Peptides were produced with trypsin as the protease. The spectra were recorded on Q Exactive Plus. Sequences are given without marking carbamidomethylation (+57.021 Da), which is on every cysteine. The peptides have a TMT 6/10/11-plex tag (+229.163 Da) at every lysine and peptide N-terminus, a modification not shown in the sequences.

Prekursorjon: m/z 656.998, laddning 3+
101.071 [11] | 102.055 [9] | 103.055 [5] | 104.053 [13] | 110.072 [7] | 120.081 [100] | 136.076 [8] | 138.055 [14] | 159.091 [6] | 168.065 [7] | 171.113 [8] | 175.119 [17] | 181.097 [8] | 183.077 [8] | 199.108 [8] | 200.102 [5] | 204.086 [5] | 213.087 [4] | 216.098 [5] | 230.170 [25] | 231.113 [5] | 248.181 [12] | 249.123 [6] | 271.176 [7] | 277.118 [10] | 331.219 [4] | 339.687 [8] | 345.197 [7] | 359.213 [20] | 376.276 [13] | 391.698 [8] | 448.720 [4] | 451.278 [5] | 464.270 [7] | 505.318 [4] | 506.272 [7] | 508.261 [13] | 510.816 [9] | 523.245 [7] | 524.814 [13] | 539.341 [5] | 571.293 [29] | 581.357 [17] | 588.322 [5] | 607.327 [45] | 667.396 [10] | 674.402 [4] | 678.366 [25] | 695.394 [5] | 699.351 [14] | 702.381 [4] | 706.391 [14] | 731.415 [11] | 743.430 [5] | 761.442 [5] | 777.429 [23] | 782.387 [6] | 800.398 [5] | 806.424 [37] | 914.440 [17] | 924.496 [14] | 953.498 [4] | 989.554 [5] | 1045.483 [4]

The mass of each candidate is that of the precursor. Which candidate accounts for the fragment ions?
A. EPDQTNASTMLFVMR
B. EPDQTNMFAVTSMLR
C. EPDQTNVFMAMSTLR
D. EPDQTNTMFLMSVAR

B; EPDQTNMFAVTSMLR. Matched b and y ions by option: 6 for A, 12 for B, 9 for C and 6 for D.

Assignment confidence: high
Peaks accounted for: 120.081: imm F, 607.327: y5, 571.293: b3, 230.170: tag ion, 777.429: y7, 359.213: b1, 175.119: y1, 914.440: b6, 699.351: b4, 706.391: y6, 924.496: y8, 104.053: imm M, 101.071: imm Q, 102.055: imm E, 171.113: internal AV, 271.176: y2-NH3, 506.272: y4, 782.387: b5-H2O, 800.398: b5, 216.098: internal TN, 331.219: a1, 1045.483: b7, 213.087: internal PD